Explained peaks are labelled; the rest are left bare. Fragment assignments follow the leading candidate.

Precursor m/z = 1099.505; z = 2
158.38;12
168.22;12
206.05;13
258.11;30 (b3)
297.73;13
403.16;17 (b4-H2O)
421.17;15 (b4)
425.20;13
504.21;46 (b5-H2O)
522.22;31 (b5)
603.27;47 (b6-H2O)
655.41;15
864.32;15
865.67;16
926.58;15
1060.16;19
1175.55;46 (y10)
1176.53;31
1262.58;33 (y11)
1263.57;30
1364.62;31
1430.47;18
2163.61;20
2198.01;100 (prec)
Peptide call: [Formyl]-AGTYTVDVTSPSPENC[Carbamidomethyl]TSRK
Match confidence: tentative, 40%
Competing matches: something unlisted (tentative, 60%)
Neutral mass: 2196.995 Da

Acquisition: Organism: Flavobacterium johnsoniae. Proteolytic enzyme: trypsin. The instrument used was Q Exactive Plus. Charge deconvolution was applied to those fragments whose charge was readable.